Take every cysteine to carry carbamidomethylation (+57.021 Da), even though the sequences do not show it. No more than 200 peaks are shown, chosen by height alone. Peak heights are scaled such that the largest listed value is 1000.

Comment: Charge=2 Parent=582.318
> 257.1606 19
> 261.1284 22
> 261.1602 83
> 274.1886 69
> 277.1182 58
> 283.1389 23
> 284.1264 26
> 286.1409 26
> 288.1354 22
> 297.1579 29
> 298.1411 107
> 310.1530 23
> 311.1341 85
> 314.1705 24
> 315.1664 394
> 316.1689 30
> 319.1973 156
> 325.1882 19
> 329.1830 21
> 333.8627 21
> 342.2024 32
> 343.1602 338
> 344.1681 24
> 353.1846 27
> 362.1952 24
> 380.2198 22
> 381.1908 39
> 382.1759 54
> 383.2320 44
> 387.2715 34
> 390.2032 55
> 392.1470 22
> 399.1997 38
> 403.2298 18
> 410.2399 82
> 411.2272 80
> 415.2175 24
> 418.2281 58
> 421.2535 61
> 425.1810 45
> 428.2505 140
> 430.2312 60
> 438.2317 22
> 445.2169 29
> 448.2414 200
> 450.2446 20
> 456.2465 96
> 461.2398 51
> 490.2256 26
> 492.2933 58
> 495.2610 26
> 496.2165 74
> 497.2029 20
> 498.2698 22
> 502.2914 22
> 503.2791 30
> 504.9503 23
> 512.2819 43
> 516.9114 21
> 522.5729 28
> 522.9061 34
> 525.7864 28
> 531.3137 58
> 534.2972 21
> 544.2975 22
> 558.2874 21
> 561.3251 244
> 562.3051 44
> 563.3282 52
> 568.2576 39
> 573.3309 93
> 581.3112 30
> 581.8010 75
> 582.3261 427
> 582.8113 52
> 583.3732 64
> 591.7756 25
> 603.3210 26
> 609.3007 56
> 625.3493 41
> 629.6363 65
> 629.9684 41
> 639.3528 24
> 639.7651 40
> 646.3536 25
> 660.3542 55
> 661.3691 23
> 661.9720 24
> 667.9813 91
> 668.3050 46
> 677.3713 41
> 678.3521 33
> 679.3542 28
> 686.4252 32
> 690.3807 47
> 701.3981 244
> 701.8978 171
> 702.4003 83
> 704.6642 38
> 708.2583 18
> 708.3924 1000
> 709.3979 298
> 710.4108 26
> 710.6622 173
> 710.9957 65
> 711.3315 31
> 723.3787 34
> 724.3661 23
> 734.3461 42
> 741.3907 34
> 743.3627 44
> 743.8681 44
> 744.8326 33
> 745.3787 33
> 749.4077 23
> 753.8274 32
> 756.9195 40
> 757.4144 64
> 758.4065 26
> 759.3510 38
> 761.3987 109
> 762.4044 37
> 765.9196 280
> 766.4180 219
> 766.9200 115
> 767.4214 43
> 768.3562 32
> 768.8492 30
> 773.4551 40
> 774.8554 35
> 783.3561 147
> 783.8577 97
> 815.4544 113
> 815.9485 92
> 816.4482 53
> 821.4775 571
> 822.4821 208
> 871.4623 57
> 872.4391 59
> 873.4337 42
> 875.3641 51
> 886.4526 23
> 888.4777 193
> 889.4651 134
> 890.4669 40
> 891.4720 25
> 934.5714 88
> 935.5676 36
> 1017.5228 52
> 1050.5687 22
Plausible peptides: {"GGDLLFIEATK": "99%"}
PTMs: none | Monoisotopic mass: 1162.6234 Da | Bonds covered: 7 of 10 | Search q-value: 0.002 | Precursor neutral mass: 1162.621 Da | Residues the ladder does not order: G1-D3, A9-T10
Labelled peaks: 286.14 internal GDL, 314.17 internal IEA, 315.17 a4, 316.17 a4 isotope, 319.20 y3, 342.20 internal DLL, 343.16 b4, 390.20 internal FIE, 415.22 internal IEAT, 428.25 a5, 430.23 y4-H2O, 438.23 b5-H2O, 448.24 y4, 456.25 b5, 461.24 internal FIEA, 544.30 y5-NH3, 561.33 y5, 603.32 b6, 690.38 y6-H2O, 708.39 y6, 709.40 y6 isotope, 821.48 y7, 822.48 y7 isotope, 934.57 y8, 935.57 y8 isotope, 1017.52 b10

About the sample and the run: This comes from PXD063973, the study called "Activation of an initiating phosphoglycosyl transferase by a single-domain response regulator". The sample is from Myxococcus xanthus DK 1622. Experimental condition: strain: DK1622 background; material: cells. For digestion, trypsin was used. The fragmentation method was HCD, and the measurements were made on Orbitrap Exploris 480.